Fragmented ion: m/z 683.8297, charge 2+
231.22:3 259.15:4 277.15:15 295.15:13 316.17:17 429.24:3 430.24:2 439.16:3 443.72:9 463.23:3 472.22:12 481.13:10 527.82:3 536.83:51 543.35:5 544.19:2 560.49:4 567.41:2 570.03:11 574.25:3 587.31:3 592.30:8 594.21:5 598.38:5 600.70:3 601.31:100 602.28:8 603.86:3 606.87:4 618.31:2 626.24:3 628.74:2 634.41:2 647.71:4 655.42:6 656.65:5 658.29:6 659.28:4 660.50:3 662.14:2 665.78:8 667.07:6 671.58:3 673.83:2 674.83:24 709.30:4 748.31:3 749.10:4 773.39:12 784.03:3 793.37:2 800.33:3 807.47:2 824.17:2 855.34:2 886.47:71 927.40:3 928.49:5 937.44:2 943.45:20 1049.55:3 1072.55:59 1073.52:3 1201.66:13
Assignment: (+229.16)-EALDDLGEEF (prob. 99%)
Modifications: a TMT 6/10/11-plex tag on the N-terminus | Calculated mass: 1365.6503 Da | Error: -4.0 ppm | Share of listed intensity explained: 44% | Backbone bonds with an ion: 8 of 9 | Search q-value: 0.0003 | Measured neutral mass: 1365.645 Da | Residues whose order the peaks leave open: E1-A2
Annotated peaks: 886.47 is b6 | 1072.55 is b8 | 674.83 is prec-H2O(2+) | 943.45 is b7 | 277.15 is y2-H2O | 1201.66 is b9 | 295.15 is y2 | 773.39 is b5 | 481.13 is y4 | 658.29 is b4 | 543.35 is b3 | 594.21 is y5 | 709.30 is y6 | 463.23 is y4-H2O | 1073.52 is b8 M+1 | 544.19 is b3 M+1 | 937.44 is y8 | 430.24 is b2

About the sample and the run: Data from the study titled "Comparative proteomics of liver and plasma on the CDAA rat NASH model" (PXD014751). Organism of origin: Rattus norvegicus. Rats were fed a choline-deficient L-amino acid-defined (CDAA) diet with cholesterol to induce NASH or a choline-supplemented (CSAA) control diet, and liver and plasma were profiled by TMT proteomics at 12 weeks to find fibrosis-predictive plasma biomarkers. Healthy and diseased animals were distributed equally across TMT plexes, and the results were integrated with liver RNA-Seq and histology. Sample conditions: strain: Han Wistar (RjHan:WI); time: 12 weeks on diet; diet: CDAA and CSAA animals mixed in one TMT plex. Digestion: trypsin. How were the spectra acquired? On Orbitrap Fusion Lumos, using CID. Low-resolution MS/MS; allow 0.5 m/z on fragment masses.